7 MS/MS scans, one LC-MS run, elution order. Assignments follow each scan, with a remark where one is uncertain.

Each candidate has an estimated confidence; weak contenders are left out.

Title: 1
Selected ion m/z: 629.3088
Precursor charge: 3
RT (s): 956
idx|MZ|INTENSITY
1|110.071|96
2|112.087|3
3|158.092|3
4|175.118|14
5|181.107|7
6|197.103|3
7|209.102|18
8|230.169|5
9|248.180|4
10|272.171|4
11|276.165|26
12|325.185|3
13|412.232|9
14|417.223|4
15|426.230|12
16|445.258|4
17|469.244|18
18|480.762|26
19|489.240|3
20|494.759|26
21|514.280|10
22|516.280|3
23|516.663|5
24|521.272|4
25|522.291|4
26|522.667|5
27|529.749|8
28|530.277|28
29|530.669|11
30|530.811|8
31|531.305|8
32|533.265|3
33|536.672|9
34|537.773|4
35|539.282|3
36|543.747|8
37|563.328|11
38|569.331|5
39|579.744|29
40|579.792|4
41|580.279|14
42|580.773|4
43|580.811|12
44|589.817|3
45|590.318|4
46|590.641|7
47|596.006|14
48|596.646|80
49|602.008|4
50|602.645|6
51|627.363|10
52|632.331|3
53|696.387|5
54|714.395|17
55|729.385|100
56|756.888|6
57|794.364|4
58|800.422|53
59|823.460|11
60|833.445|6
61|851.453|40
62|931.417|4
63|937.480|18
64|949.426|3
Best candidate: (tmt)-SQS(ph)LSHHAPVQETR
How sure: fairly confident, 90%
Also possible: (tmt)-S(ph)QSLSHHAPVQETR [doubtful, 10%]
Annotated peaks (best match): 110.07 = H immonium; 112.09 = R-NH3 immonium; 158.09 = y1-NH3; 175.12 = y1; 181.11 = int. HA-CO; 209.10 = int. HA; 230.17 = tag ion; 276.17 = y2; 325.19 = int. PVQ; 426.23 = b6-H3PO4++; 445.26 = b2; 469.24 = y8++; 494.76 = b7-H3PO4++; 514.28 = b3-H3PO4; 530.28 = b8-H3PO4++; 533.27 = y4; 537.77 = y9++; 543.75 = b7++; 596.65 = parent-H3PO4+++; 627.36 = b4-H3PO4; 632.33 = y5; 714.40 = b5-H3PO4; 729.39 = y6; 756.89 = b12-H3PO4++; 794.36 = b5-H2O; 800.42 = y7; 851.45 = b6-H3PO4; 931.42 = b6-H2O; 937.48 = y8; 949.43 = b6

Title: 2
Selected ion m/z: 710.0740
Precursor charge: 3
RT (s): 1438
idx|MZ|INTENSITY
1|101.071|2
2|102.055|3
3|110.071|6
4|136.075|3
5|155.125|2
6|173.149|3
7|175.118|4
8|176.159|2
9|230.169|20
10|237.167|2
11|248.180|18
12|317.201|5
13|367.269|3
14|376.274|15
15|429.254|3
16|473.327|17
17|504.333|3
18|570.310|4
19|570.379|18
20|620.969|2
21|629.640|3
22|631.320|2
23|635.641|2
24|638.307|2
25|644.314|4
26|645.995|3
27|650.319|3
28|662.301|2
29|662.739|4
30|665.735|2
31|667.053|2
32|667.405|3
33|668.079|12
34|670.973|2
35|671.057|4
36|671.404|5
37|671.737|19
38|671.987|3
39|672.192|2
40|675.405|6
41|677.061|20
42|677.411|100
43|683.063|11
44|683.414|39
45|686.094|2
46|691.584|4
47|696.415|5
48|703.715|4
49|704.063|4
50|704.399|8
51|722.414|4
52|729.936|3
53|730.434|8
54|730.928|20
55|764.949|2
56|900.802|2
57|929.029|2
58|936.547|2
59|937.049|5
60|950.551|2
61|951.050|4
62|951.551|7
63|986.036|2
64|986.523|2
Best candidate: (tmt)-SSPTVRPLPARS(ph)PPK(tmt)
How sure: fairly confident, 90%
Annotated peaks: 230.17 = tag ion; 237.17 = y2++; 317.20 = b1; 376.27 = y1; 429.25 = b6++; 473.33 = y2; 570.38 = y3; 677.41 = parent-H3PO4+++; 696.42 = b11++; 704.06 = parent-H2O+++; 704.40 = parent-NH3+++; 730.93 = b12-H3PO4++; 936.55 = b7-H2O

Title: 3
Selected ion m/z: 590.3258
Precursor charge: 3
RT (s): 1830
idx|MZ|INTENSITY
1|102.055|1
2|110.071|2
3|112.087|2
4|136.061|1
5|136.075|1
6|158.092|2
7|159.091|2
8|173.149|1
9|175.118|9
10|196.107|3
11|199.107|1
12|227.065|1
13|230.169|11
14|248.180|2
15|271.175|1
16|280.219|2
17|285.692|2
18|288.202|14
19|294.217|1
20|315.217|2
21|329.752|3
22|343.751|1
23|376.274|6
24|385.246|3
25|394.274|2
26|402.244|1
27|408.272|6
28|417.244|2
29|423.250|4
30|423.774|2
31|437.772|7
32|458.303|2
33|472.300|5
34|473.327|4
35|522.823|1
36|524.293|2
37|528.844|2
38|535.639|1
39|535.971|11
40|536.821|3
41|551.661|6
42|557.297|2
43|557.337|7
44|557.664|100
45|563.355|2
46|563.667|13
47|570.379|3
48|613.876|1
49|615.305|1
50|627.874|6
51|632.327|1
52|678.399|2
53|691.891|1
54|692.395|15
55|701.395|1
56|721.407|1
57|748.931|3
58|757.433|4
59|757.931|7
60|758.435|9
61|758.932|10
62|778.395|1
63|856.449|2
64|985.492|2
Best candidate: (tmt)-K(tmt)VEQIS(ph)EELR
How sure: confident, 99%
Annotated peaks: 102.06 = E immonium; 112.09 = R-NH3 immonium; 158.09 = y1-NH3; 175.12 = y1; 230.17 = tag ion; 271.18 = y2-NH3; 288.20 = y2; 294.22 = b1++; 343.75 = b2++; 408.27 = b3++; 417.24 = y3; 472.30 = b4++; 528.84 = b5++; 557.66 = parent-H3PO4+++; 563.36 = b6-H3PO4++; 615.31 = y5-H3PO4; 627.87 = b7-H3PO4++; 692.40 = b8-H3PO4++; 748.93 = b9-H3PO4++; 856.45 = y7-H3PO4; 985.49 = y8-H3PO4

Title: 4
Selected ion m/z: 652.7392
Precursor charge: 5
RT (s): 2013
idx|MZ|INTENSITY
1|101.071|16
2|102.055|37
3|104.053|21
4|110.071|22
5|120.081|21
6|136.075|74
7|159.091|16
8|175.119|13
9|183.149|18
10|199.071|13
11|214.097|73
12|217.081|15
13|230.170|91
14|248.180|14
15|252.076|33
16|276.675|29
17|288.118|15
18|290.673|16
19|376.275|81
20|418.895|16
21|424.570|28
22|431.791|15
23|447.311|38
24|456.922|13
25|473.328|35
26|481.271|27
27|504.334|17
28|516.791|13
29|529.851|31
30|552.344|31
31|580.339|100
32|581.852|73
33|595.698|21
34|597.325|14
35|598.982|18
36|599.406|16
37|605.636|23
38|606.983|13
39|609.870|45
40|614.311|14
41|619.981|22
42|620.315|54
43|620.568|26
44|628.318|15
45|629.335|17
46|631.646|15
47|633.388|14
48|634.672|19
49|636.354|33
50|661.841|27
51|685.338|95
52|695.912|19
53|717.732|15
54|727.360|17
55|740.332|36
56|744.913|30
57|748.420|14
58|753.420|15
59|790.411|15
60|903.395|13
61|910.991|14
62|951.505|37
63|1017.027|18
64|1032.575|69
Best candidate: (tmt)-HGGVPPSK(tmt)PQEEAEMVQLK(tmt)GSS(ph)EA
How sure: leaning, 70%
Also possible: (tmt)-HGGVPPSK(tmt)PQEEAEMVQLK(tmt)GS(ph)SEA [doubtful, 20%]
Annotated peaks (best match): 101.07 = Q immonium; 102.06 = E immonium; 104.05 = M immonium; 110.07 = H immonium; 230.17 = tag ion; 288.12 = y3-H3PO4; 290.67 = b4++; 481.27 = b3; 552.34 = a4; 580.34 = b4; 609.87 = b8++; 614.31 = y9++; 634.67 = b14+++; 951.51 = b14++; 1017.03 = b15++

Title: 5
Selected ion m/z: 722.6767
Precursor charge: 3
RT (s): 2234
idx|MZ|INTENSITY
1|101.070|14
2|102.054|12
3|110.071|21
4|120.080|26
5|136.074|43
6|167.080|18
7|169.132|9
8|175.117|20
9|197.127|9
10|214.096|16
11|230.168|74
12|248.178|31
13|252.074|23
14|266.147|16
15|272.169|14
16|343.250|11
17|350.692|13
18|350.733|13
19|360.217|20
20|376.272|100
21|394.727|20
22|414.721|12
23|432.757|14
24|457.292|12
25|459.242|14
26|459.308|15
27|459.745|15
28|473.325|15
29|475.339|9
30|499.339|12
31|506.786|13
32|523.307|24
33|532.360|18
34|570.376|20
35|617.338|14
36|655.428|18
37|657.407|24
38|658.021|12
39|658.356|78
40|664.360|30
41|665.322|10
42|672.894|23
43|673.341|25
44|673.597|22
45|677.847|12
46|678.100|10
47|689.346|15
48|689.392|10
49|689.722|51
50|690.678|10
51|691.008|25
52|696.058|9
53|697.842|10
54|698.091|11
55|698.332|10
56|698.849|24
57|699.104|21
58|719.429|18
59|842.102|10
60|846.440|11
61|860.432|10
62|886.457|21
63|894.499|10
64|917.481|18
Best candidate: (tmt)-INISC(cam)S(ph)PAQS(ph)PVM(ox)K(tmt)
How sure: confident, 98%
Annotated peaks: 101.07 = Q immonium; 230.17 = tag ion; 343.25 = b1; 360.22 = y4++; 376.27 = y1; 394.73 = y5-H3PO4++; 457.29 = b2; 459.31 = y2-CH4SO; 523.31 = y2; 570.38 = b3; 655.43 = y4-CH4SO; 657.41 = b4; 719.43 = y4; 886.46 = b6-H3PO4

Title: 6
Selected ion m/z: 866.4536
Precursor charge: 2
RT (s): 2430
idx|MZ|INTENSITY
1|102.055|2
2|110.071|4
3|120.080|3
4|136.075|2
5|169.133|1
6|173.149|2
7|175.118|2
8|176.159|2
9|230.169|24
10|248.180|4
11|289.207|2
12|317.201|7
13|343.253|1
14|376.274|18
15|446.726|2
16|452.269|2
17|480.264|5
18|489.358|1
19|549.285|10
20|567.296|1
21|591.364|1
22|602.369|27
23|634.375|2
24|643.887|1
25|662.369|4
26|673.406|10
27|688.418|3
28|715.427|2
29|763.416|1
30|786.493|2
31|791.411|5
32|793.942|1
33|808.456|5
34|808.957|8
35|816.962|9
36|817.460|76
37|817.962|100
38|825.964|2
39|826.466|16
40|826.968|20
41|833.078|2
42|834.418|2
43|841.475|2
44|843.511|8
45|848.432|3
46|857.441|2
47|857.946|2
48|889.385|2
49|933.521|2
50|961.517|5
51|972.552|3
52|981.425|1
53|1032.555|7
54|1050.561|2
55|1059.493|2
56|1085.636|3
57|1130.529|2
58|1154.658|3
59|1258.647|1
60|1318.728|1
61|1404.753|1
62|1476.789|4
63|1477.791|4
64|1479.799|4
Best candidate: (tmt)-SYS(ph)LEGLAPEK(tmt)
How sure: confident, 99%
Annotated peaks: 102.06 = E immonium; 136.08 = Y immonium; 230.17 = tag ion; 289.21 = a1; 317.20 = b1; 376.27 = y1; 452.27 = a2; 480.26 = b2; 549.29 = b3-H3PO4; 602.37 = y3; 662.37 = b4-H3PO4; 673.41 = y4; 786.49 = y5; 791.41 = b5-H3PO4; 817.46 = parent-H3PO4++; 817.96 = parent-H3PO4++ isotope; 843.51 = y6; 848.43 = b6-H3PO4; 857.44 = parent-H2O++; 857.95 = parent-H2O++ isotope; 889.39 = b5; 961.52 = b7-H3PO4; 972.55 = y7; 1032.56 = b8-H3PO4; 1059.49 = b7; 1085.64 = y8; 1130.53 = b8; 1154.66 = y9-H3PO4; 1258.65 = b10-H3PO4

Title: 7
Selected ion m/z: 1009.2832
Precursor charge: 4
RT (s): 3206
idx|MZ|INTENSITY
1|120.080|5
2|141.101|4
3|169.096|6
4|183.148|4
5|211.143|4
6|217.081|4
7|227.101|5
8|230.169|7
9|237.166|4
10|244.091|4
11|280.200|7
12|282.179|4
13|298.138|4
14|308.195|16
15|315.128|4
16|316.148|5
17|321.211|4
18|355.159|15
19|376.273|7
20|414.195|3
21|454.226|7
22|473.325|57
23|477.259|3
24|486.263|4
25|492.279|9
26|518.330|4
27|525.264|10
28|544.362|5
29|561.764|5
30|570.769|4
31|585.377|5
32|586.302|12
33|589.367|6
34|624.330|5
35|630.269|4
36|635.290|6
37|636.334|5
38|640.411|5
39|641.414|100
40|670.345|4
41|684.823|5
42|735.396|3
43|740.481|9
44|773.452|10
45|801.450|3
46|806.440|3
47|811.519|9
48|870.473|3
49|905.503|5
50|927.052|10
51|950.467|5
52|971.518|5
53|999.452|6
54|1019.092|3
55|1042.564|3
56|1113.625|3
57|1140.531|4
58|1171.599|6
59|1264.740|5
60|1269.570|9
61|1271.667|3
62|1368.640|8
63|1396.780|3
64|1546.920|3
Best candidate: (tmt)-LLESES(ph)TAEVSEVANEPSPPIPLAPEQVAVPAPK(tmt)
How sure: fairly confident, 85%
Also possible: (tmt)-LLESEST(ph)AEVSEVANEPSPPIPLAPEQVAVPAPK(tmt) [doubtful, 10%]
Annotated peaks (best match): 141.10 = int. AP-CO; 169.10 = int. AP; 183.15 = int. PI-CO; 211.14 = int. PI; 217.08 = int. ES; 227.10 = int. EP; 230.17 = tag ion; 237.17 = y2++; 244.09 = int. NE; 282.18 = int. PLA; 298.14 = int. APE; 308.20 = int. PPI; 315.13 = int. ANE; 316.15 = int. EVS; 321.21 = y4++; 355.16 = int. PEQ; 376.27 = y1; 414.20 = int. EVAN; 454.23 = int. PEQV; 473.33 = y2; 492.28 = int. PSPPI; 518.33 = int. PPIPL; 525.26 = int. PEQVA; 544.36 = y3; 585.38 = b3; 589.37 = int. PPIPLA; 624.33 = int. PEQVAV; 636.33 = int. PLAPEQ; 641.41 = y4; 740.48 = y5; 773.45 = y13++; 801.45 = b5; 811.52 = y6; 870.47 = b6-H3PO4; 927.05 = y16++; 971.52 = b7-H3PO4; 1019.09 = y18++; 1042.56 = b8-H3PO4; 1140.53 = b8; 1171.60 = b9-H3PO4; 1264.74 = y10; 1269.57 = b9; 1368.64 = b10

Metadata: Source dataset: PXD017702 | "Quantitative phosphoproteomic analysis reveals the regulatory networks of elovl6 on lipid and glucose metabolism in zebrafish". The sample comes from Danio rerio. The sample: material: liver; extract: IMAC phosphopeptide enrichment; tmt mix: wild type and elovl6 knockout livers. The digest was prepared with trypsin. Fragmentation by HCD; spectra measured on Q Exactive Plus.